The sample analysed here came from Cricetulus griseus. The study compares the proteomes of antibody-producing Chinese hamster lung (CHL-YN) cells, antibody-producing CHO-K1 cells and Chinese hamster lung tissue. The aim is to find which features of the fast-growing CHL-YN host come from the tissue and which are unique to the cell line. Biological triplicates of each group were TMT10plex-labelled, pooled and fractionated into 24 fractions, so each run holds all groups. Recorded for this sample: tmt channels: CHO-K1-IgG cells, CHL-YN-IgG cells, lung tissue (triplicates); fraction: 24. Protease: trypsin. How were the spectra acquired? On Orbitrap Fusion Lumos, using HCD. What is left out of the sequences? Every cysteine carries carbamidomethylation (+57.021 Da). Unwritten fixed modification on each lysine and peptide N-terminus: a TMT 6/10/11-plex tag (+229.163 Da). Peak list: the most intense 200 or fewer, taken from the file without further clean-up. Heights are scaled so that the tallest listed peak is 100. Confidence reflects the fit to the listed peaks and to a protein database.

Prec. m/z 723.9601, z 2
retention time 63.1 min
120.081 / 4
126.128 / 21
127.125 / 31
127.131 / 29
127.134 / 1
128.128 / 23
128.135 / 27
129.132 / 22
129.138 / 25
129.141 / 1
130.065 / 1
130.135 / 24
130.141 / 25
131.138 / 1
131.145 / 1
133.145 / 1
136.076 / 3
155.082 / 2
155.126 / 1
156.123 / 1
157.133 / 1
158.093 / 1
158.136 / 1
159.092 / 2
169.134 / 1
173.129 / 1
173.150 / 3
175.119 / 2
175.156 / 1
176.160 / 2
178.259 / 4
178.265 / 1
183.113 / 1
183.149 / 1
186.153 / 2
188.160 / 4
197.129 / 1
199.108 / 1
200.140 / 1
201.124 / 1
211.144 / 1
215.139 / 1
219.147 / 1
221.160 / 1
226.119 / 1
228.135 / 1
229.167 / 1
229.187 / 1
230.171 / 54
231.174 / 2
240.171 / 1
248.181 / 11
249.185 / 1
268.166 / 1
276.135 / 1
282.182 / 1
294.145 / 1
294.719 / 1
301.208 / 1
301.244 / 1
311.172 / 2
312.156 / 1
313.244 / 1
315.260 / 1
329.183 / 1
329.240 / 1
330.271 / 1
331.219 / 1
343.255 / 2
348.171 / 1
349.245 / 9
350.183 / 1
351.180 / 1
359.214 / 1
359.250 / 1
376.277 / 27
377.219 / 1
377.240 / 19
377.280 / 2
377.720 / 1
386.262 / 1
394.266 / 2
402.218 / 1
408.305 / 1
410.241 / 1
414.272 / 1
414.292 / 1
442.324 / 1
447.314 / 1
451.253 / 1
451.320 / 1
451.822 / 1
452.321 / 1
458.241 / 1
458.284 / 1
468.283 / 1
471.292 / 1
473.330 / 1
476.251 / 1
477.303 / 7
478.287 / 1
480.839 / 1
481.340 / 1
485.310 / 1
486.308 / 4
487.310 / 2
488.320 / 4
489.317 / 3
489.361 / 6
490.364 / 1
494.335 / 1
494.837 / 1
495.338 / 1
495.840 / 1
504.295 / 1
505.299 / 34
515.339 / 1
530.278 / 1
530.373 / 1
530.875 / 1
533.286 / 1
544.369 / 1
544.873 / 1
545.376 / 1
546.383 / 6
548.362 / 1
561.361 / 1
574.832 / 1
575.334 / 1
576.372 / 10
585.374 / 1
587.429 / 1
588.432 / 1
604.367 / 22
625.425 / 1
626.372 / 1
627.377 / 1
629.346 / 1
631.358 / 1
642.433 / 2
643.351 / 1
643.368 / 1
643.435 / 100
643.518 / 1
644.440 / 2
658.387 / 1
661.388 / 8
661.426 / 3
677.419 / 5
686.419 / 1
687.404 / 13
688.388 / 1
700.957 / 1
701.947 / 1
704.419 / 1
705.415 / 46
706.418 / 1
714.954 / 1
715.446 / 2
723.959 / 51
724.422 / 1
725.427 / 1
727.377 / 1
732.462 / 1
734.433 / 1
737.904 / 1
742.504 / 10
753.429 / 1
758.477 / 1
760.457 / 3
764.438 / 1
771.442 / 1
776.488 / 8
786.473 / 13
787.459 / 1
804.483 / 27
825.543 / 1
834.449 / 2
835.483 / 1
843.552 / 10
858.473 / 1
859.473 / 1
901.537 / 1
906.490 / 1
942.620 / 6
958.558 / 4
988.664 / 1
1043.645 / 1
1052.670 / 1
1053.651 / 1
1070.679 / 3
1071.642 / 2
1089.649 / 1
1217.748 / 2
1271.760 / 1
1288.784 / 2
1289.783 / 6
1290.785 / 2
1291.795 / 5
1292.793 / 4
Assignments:
120.081: imm(F)
126.128: reporter ion
127.125: reporter ion
127.131: reporter ion
127.134: reporter ion
128.128: reporter ion
128.135: reporter ion
129.132: reporter ion
129.138: reporter ion
129.141: reporter ion
130.135: reporter ion
130.141: reporter ion
131.138: reporter ion
131.145: reporter ion
155.082: int(PG)
169.134: int(VP-CO)
173.129: int(VT-CO)
183.113: int(VT-H2O)
197.129: int(VP)
200.140: int(QV-CO)
201.124: int(VT)
228.135: int(QV)
230.171: intact tag
231.174: intact tag iso1
268.166: int(PGI)
311.172: int(QVT-H2O)
329.183: int(QVT)
349.245: a1
359.250: y1-NH3
376.277: y1
377.240: b1
377.280: y1 iso1
477.303: a2
489.361: y2
490.364: y2 iso1
505.299: b2
546.383: y3
576.372: a3
604.367: b3
625.425: y4-H2O
643.435: y4
644.440: y4 iso1
677.419: a4
687.404: b4-H2O
688.388: b4-NH3
705.415: b4
706.418: b4 iso1
714.954: precursor-H2O++
715.446: precursor-NH3++
723.959: precursor++
742.504: y5
776.488: a5
786.473: b5-H2O
787.459: b5-NH3
804.483: b5
825.543: y6-H2O
843.552: y6
901.537: b6
942.620: y7
958.558: b7
1043.645: a8
1052.670: y8-H2O
1053.651: y8-NH3
1070.679: y8
1071.642: b8
Likeliest peptide: FQVTVPGIK
Match confidence: 99%
Mods: only the fixed ones
Formula: C63[13C]8H117N13[15N]2O16
Share of listed intensity explained: 82%
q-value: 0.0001